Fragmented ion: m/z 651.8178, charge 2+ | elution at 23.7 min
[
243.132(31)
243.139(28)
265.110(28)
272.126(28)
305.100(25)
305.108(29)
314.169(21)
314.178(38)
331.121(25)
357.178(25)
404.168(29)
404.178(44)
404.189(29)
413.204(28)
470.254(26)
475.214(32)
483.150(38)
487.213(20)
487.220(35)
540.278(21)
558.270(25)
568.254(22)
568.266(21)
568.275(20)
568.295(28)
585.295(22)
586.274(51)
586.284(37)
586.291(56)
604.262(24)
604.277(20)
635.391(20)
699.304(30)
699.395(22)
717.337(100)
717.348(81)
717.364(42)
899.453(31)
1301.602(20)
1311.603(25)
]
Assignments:
m/z 272.13: int. VGD
m/z 305.11: y3
m/z 314.17: int. IEA
m/z 357.18: int. EAVG
m/z 404.18: y4
m/z 475.21: y5
m/z 487.21: b6
m/z 568.28: b7-H2O
m/z 586.28: b7
m/z 604.26: y6
m/z 717.34: y7
m/z 899.45: b10
Call: GSDVAGVIEAVGDN
Estimated confidence: 90%
Theoretical neutral mass: 1301.6099 Da; Precursor mass error: +8.5 ppm; Share of listed intensity explained: 32%; Precursor neutral mass: 1301.621 Da

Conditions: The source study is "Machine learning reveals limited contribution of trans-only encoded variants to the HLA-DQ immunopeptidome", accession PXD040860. The sample is from Homo sapiens. Conditions of this sample: run type: fraction series; strain: IHW09090; material: HLA-homozygous B lymphoblastoid cells; medium: RPMI with 15% fetal bovine serum and sodium pyruvate; extract: HLA-DQ-bound peptides (SPVL3 antibody affinity eluate); fraction: RP-HPLC fraction 21. The samples were not digested with a protease. The peptides were measured on TripleTOF 5600.